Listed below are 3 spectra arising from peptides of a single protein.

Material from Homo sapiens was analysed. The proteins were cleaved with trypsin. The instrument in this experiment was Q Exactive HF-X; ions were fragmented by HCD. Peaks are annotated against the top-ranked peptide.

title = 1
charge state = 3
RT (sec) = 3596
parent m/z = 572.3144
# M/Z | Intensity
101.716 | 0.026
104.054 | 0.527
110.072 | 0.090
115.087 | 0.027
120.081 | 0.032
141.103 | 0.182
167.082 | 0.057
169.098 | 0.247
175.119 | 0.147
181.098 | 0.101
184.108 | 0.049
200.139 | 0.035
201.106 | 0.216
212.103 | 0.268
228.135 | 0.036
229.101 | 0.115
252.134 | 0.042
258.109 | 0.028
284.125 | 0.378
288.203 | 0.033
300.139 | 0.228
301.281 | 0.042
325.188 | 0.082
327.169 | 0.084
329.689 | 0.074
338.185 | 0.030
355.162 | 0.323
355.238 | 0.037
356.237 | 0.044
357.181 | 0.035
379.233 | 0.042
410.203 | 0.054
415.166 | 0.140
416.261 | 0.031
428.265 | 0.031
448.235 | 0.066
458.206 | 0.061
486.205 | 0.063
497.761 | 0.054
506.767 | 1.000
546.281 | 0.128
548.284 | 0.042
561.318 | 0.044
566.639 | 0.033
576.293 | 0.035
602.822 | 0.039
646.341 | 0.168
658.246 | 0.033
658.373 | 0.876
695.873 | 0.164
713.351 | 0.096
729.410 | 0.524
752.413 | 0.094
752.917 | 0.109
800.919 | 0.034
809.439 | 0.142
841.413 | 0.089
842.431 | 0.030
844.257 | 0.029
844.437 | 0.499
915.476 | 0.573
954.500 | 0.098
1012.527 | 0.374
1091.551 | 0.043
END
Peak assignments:
| m/z | ion |
|---|---|
| 175.119 | y1 +R |
| 288.203 | y2 +I |
| 416.261 | y3 +Q |
| 576.293 | y4 +C(+57.02) |
| 713.351 | y5 +H |
| 357.181 | y5 2+ |
| 841.413 | y6 +Q |
| 954.500 | y7 +L |
| 1091.551 | y8 +H |
| 546.281 | y8 2+ |
| 602.822 | y9 2+ +L |
| 646.341 | y10 2+ +S |
| 695.873 | y11 2+ +V |
| 752.413 | y12 2+ +L |
| 809.439 | y13 2+ +N |
| 212.103 | b2 +PN |
| 325.188 | b3 +L |
| 800.919 | y13-NH3 2+ |
| 561.318 | b10-H2O 2+ |
| 184.108 | a2 |
| 566.639 | precursor-NH3 3+ |
| 338.185 | int. SLH |
| 110.072 | imm H |
| 752.917 | y12 2+ iso1 |
Candidate: PNLVSLHLQHC(+57.02)QIR - 99%

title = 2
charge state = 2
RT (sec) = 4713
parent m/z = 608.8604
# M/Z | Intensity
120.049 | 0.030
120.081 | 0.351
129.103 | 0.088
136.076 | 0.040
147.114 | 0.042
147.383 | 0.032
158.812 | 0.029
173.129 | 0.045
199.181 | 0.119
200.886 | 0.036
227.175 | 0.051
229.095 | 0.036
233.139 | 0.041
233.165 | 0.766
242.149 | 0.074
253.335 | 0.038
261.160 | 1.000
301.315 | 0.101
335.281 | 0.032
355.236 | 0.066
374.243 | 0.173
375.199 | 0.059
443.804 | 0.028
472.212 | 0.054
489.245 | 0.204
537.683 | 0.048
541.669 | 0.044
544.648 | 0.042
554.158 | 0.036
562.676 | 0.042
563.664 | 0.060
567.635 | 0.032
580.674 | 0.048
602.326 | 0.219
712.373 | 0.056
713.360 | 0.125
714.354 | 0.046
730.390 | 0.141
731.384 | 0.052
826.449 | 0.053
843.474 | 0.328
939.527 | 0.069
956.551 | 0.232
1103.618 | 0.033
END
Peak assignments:
| m/z | ion |
|---|---|
| 147.114 | y1 +K |
| 375.199 | y3 +NN |
| 489.245 | y4 +N |
| 602.326 | y5 +L |
| 730.390 | y6 +Q |
| 843.474 | y7 +L |
| 1103.618 | y9 +FI |
| 261.160 | b2 +LF |
| 374.243 | b3 +I |
| 956.551 | b8 |
| 129.103 | y1-H2O |
| 472.212 | y4-NH3 |
| 713.360 | y6-NH3 |
| 826.449 | y7-NH3 |
| 939.527 | b8-NH3 |
| 233.165 | a2 |
| 199.181 | int. IL-CO |
| 227.175 | int. IL |
| 229.095 | int. NN |
| 242.149 | int. LQ |
| 355.236 | int. ILQ |
| 120.081 | imm F |
Candidate: LFILQLNNNK - 99%

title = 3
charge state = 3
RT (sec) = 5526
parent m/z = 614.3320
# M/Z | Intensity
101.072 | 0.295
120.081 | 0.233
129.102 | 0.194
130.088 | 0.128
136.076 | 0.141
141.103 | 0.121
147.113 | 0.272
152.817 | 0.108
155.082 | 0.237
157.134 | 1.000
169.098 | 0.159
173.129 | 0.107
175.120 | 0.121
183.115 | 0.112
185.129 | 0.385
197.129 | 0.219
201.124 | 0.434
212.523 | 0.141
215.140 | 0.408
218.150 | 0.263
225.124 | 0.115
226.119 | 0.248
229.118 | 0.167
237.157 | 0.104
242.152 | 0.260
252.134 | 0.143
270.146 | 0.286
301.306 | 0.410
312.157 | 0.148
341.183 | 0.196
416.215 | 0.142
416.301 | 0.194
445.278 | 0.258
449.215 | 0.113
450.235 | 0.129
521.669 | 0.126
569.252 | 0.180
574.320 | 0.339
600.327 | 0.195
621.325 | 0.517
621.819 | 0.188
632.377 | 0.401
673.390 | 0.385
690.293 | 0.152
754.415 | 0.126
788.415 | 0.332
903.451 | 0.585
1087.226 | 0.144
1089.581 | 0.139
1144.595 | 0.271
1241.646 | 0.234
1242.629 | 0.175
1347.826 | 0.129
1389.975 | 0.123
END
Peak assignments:
| m/z | ion |
|---|---|
| 147.113 | y1 +K |
| 218.150 | y2 +A |
| 445.278 | y4 +NL |
| 574.320 | y5 +E |
| 673.390 | y6 +V |
| 788.415 | y7 +D |
| 903.451 | y8 +D |
| 1144.595 | y11 +GAL |
| 1241.646 | y12 +P |
| 621.325 | y12 2+ |
| 185.129 | b2 +AL |
| 600.327 | b6 |
| 754.415 | b8 +PG |
| 129.102 | y1-H2O |
| 130.088 | y1-NH3 |
| 201.124 | y2-NH3 |
| 341.183 | b4-H2O |
| 157.134 | a2 |
| 155.082 | int. PG |
| 226.119 | int. QP |
| 229.118 | int. LD |
| 242.152 | int. LQ |
| 416.215 | int. SSLQ |
| 101.072 | imm Q |
Candidate: ALSSLQPGALDDVENLAK - 99%

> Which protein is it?
Chondroadherin (CHAD, O15335).

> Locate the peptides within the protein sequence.
PNLVSLHLQHCQIR (75-88), LFILQLNNNK (149-158), ALSSLQPGALDDVENLAK (182-199).

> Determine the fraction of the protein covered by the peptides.
12%, that is 42 of 359 residues.